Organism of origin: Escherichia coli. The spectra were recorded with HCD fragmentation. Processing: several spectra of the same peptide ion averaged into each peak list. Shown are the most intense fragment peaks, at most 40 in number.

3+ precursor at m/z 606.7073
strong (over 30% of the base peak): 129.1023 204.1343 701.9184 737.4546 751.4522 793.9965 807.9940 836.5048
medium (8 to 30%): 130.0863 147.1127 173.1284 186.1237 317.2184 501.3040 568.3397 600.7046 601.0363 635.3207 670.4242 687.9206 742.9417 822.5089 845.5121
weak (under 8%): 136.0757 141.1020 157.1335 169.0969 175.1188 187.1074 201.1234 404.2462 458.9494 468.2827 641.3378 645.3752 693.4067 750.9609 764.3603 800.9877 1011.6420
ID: SIRVTIHTARPGIVIGK
Est. probability: 0.99
Modified residues: none; Formula: C81H144N26O21; Taxon: Escherichia coli; Stretches of unproven order: S1-I2, R3-I6, T8-R10, P11-G12
Explained peaks: {"147.11": "y_1", "204.13": "y_2", "317.22": "y_3", "201.12": "b_2", "670.42": "b_6", "404.25": "b_7^2", "568.34": "b_10^2", "645.38": "b_12^2", "701.92": "b_13^2", "751.45": "b_14^2", "807.99": "b_15^2", "836.50": "b_16^2", "129.10": "y_1-H2O", "130.09": "y_1-NH3", "186.12": "y_2-H2O", "187.11": "y_2-NH3", "800.99": "y_15-NH3^2", "693.41": "b_13-NH3^2", "742.94": "b_14-NH3^2", "173.13": "a_2", "600.70": "p-H2O^3", "601.04": "p-NH3^3"}